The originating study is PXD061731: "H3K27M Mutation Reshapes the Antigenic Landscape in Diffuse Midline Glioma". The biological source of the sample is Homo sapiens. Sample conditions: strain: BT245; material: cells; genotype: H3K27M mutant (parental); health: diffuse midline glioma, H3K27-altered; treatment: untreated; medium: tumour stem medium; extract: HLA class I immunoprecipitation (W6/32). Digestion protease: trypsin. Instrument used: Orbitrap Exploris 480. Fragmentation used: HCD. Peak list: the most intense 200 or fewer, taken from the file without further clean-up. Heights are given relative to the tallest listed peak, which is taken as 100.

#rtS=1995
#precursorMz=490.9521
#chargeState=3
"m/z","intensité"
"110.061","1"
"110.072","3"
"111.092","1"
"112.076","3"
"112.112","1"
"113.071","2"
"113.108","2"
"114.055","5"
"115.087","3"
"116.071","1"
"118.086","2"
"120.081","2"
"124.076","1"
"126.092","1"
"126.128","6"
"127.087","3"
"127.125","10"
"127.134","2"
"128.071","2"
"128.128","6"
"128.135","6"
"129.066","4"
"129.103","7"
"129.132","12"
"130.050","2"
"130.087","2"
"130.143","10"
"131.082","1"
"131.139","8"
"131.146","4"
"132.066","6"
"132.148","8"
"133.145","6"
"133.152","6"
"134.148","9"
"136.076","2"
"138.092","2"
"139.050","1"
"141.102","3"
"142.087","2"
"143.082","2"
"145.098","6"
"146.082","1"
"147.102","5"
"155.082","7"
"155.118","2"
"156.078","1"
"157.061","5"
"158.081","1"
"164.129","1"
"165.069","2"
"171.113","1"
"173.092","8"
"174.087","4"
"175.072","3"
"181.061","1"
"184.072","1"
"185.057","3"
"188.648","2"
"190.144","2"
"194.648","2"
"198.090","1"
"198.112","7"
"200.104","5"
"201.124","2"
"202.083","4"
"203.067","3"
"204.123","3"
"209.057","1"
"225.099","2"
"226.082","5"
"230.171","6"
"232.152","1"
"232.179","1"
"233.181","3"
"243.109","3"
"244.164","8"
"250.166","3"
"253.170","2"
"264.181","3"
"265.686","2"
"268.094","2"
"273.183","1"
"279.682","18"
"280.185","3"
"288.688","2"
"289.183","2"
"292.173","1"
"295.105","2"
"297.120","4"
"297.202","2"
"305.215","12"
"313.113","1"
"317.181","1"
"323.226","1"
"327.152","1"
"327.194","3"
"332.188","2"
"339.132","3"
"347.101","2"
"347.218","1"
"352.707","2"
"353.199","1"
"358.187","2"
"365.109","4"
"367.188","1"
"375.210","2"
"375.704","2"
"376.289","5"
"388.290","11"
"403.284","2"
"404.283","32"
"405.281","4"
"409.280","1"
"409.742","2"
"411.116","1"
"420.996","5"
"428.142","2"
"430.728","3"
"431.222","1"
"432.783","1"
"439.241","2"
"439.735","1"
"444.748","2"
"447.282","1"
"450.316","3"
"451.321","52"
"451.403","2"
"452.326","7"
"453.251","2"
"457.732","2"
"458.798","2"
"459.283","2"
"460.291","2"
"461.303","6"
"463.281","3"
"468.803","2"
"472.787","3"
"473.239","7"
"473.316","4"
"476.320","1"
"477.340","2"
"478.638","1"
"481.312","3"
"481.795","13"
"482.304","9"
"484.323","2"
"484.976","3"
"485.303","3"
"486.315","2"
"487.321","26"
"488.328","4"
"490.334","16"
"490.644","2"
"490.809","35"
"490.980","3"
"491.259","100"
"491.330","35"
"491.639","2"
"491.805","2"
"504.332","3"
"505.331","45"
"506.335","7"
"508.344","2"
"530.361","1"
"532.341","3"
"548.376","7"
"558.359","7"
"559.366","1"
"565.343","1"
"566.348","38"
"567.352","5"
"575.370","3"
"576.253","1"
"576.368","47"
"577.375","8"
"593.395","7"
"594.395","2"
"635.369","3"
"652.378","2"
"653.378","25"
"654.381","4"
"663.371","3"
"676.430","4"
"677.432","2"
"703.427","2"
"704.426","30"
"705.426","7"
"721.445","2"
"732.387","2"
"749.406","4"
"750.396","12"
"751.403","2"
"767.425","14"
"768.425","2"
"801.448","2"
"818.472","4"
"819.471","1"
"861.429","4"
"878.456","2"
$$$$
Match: (tmtpro)-VTAQNSDK(tmtpro)
Probability correct: 99%
Runners-up: nothing close
Calculated mass: 1469.8335 Da
Explained intensity: 52%
Cleavages seen: 7 of 7
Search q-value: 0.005
Precursor neutral mass: 1469.834 Da
Assignments: y1 (451.321), y2 (566.348), y3 (653.378), y3^2 (327.194), y4 (767.425), b1 (404.283), b2 (505.331), b3 (576.368), b4 (704.426), b5 (818.472), y3-H2O (635.369), y4-H2O (749.406), y4-NH3 (750.396), y4-H2O^2 (375.210), y4-NH3^2 (375.704), y5-NH3 (878.456), y5-H2O^2 (439.241), y5-NH3^2 (439.735), b2-H2O (487.321), b3-H2O (558.359), b5-NH3 (801.448), a1 (376.289), a2 (477.340), a3 (548.376), a4 (676.430), internal-TA-CO (145.098), internal-TA-H2O (155.082), internal-TA (173.092), internal-NS-CO (174.087), internal-SD-CO (175.072), internal-NS-H2O (184.072), internal-SD-H2O (185.057), internal-AQ (200.104), internal-NS (202.083), internal-SD (203.067), internal-QN (243.109), whole tag (305.215), tag reporter (126.128), tag reporter (127.125), tag reporter (127.134), tag reporter (128.128), tag reporter (128.135), tag reporter (129.132), tag reporter (130.143), tag reporter (131.139), tag reporter (131.146), tag reporter (132.148), tag reporter (133.145), tag reporter (133.152), tag reporter (134.148), b1 iso1 (405.281), y1 iso1 (452.326), b2-H2O iso1 (488.328), b2 iso1 (506.335), b3-H2O iso1 (559.366), y2 iso1 (567.352), b3 iso1 (577.375), y3 iso1 (654.381), a4 iso1 (677.432), b4 iso1 (705.426), y4-NH3 iso1 (751.403), y4 iso1 (768.425), b5 iso1 (819.471)